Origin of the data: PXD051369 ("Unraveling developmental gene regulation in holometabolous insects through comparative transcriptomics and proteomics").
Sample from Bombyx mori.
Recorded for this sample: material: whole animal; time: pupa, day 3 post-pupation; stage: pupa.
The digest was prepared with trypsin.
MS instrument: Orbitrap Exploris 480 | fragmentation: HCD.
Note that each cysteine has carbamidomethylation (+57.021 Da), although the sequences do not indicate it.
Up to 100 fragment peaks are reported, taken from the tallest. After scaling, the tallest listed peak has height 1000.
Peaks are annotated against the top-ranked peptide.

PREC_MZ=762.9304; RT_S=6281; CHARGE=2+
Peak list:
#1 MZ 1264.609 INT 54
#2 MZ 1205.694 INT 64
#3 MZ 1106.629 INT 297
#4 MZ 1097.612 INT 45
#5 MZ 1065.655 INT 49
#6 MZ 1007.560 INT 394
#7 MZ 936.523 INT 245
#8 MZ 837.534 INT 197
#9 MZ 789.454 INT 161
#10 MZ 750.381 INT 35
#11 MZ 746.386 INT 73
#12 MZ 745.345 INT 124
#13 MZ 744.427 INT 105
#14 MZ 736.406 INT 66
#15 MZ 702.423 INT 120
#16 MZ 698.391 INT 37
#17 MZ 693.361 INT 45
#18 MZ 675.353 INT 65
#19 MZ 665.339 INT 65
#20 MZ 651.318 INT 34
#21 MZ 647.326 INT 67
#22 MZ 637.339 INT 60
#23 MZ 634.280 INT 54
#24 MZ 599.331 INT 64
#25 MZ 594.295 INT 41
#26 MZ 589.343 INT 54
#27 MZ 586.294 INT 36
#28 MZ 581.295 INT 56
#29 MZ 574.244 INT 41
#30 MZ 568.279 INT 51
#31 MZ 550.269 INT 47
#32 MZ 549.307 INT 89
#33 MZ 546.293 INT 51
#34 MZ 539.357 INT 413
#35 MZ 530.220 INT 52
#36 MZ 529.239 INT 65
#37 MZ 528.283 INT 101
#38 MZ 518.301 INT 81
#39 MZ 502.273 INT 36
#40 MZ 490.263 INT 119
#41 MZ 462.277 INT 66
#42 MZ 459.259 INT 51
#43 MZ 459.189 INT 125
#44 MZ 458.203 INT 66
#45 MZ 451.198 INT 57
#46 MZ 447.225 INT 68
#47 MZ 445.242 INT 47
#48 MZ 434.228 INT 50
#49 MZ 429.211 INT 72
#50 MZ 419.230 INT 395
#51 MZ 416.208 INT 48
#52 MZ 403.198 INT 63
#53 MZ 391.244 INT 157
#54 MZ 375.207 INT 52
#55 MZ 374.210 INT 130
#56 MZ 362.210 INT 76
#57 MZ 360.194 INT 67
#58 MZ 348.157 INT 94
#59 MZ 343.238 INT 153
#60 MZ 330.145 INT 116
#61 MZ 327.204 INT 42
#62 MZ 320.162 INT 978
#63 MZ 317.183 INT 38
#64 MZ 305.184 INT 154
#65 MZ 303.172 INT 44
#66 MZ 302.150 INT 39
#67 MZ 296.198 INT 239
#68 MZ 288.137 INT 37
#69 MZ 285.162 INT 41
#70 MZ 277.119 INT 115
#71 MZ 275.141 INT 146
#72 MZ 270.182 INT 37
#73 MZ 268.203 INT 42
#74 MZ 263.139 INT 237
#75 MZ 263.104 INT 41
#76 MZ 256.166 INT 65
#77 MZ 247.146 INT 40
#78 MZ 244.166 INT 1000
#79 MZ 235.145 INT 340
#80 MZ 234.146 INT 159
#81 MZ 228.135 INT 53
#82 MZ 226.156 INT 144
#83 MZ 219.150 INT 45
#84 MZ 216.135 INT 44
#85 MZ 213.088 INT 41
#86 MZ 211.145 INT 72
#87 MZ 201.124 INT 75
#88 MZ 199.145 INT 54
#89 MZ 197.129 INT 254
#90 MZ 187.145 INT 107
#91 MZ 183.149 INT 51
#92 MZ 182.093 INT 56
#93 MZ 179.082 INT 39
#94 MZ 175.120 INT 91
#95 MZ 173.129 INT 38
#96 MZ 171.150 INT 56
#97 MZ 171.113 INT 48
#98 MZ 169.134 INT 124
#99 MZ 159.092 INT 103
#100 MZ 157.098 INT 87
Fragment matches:
| m/z | ion |
|---|---|
| 244.166 | y2 |
| 320.162 | b3 |
| 539.357 | y5 |
| 419.230 | b4 |
| 1007.560 | y9 |
| 235.145 | internal-VY-CO |
| 1106.629 | y10 |
| 197.129 | internal-PV |
| 936.523 | y8 |
| 296.198 | internal-PVV |
| 263.139 | internal-VY |
| 789.454 | y7 |
| 343.238 | y3 |
| 226.156 | y2-H2O |
| 169.134 | internal-PV-CO |
| 702.423 | y6 |
| 330.145 | internal-SYP-H2O |
| 348.157 | internal-SYP |
| 157.098 | b2 |
| 518.301 | b5 |
| 362.210 | internal-VYV |
| 447.225 | internal-SYPV |
| 360.194 | internal-YPV |
| 736.406 | b7 |
| 1205.694 | y11 |
| 171.150 | internal-VV-CO |
| 199.145 | internal-VV |
| 459.259 | internal-YPVV |
| 171.113 | internal-VA |
| 302.150 | b3-H2O |
| 270.182 | internal-VVA |
Assignment: GVYVVAFSYPVVPK 0.99
PTMs: none
Elemental formula: C76H113N15O18
Calculated mass: 1523.8388 Da
Mass error: +4.9 ppm
Matched intensity: 58%
Bond coverage: 10 of 13